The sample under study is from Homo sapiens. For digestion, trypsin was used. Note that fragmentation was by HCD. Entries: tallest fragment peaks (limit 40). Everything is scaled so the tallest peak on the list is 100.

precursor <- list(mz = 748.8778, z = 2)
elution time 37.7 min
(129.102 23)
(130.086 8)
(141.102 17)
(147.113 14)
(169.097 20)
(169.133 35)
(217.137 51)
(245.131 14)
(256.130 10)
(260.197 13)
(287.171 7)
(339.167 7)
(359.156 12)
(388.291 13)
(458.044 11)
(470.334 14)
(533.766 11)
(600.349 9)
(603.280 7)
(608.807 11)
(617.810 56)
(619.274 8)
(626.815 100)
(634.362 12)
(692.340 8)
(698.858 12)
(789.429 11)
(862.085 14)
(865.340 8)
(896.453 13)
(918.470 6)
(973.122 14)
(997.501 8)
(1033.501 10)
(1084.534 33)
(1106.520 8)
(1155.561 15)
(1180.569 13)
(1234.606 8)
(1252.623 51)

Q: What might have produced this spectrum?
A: IMPASTFDMDKLK
Est. probability: 99%

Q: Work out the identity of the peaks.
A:
  626.815 y11++
  617.810 y11-H2O++
  217.137 a2
  1252.623 y11
  1084.534 y9
  129.102 y1-H2O
  169.097 internal PA
  141.102 internal PA-CO
  1155.561 y10
  245.131 b2
  147.113 y1
  260.197 y2
  388.291 y3
  896.453 y7
  634.362 y5
  533.766 y9-H2O++
  256.130 internal PAS
  1234.606 y11-H2O
  997.501 y8
  692.340 y12++
  130.086 y1-NH3
  619.274 internal PASTFD

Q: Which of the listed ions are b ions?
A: b2.

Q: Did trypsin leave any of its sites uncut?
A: n = 1; after K11.

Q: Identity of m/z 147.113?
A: Peak m/z 147.113 -> y1: the last residue (K), charge 1+.

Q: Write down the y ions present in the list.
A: y1, y2, y3, y5, y7, y8, y9, y10, y11 and y12.